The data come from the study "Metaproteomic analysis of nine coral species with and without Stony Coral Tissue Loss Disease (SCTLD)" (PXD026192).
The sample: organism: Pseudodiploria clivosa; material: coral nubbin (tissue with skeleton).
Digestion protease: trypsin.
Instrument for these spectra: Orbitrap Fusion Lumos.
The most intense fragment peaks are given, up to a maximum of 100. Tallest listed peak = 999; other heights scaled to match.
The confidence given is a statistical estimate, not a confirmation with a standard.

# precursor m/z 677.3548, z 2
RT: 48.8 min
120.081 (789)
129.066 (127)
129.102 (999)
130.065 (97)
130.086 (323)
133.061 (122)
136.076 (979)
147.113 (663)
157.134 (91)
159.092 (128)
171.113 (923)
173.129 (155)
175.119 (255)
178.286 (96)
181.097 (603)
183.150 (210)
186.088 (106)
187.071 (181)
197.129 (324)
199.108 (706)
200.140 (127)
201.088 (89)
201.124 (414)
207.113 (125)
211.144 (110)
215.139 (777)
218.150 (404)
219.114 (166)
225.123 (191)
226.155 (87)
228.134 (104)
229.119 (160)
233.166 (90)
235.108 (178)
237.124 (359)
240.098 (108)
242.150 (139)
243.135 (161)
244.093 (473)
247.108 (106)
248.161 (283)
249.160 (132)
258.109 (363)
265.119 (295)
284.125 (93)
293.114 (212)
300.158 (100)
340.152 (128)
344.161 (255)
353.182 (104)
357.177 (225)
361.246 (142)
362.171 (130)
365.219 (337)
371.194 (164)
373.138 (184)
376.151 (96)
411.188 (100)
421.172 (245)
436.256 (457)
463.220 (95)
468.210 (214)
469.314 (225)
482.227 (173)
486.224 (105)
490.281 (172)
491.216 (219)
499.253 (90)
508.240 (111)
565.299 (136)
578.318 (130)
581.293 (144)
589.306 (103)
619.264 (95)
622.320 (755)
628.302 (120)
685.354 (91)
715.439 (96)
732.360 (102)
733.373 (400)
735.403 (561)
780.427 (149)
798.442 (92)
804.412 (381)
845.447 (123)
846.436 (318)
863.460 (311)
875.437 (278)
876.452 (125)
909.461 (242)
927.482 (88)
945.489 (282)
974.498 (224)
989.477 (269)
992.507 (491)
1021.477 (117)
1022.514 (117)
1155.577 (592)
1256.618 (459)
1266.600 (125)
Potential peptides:
  PTYEKLGEAFAK (confidence 0.99)
Formula: C63H96N14O19
Precursor mass error: -1.9 ppm
Cleavages seen: 10 of 11
Neutral mass: 1352.695 Da
Order taken from the database: P1-T2
Labelled peaks: 120.08 imm F, 129.10 y(1)-H2O, 130.09 y(1)-NH3, 136.08 imm Y, 147.11 y(1), 171.11 a(2), 181.10 b(2)-H2O, 199.11 b(2), 200.14 y(2)-H2O, 201.12 y(2)-NH3, 218.15 y(2), 240.10 int. GEA-H2O, 258.11 int. GEA, 300.16 int. LGE, 344.16 b(3)-H2O, 362.17 b(3), 365.22 y(3), 371.19 int. LGEA, 436.26 y(4), 463.22 a(4), 491.22 b(4), 565.30 y(5), 622.32 y(6), 735.40 y(7)